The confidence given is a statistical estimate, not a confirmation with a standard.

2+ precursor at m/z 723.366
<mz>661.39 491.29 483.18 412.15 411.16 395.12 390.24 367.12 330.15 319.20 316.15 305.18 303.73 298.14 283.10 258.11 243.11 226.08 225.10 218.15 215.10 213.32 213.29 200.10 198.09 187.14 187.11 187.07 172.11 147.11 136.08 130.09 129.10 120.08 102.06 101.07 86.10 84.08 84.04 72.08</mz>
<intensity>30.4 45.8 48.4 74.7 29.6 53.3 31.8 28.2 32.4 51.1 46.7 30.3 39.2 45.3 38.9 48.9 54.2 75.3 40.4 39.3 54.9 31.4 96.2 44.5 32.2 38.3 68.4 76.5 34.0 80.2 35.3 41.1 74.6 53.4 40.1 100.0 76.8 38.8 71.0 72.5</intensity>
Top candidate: QNGEAAVDAVTATAK
Certainty: high, 99%
PTMs: none; Elemental formula: C59H100N18O24; Calculated monoisotopic mass: 1444.7158 Da; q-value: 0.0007; Species: Fructobacillus tropaeoli; Neutral mass: 1444.717 Da; Termini: one end was not made by the enzyme; Order taken from the database: Q1-N2, G3-D8, A9-V10
Identified fragments: 101.07 is a1, 147.11 is y1, 187.07 is GE internal, 226.08 is b2-NH3, 412.15 is b4-NH3, 129.10 is y1-H2O, 72.08 is Imm-V, 84.04 is Imm-E-H2O, 187.11 is VD-CO internal, 215.10 is VD internal, 243.11 is b2, 319.20 is y3, 258.11 is GEA internal, 483.18 is b5-NH3, 491.29 is y5, 130.09 is y1-NH3, 225.10 is b2-H2O, 102.06 is Imm-E, 218.15 is y2, 283.10 is b3-NH3, 84.08 is Imm-K-NH3, 390.24 is y4, 661.39 is y7, 411.16 is b4-H2O

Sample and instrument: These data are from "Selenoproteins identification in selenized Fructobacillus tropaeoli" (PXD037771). Sample: Fructobacillus tropaeoli. Proteins were subjected to digestion with trypsin. Spectra were recorded on Q Exactive HF using HCD fragmentation.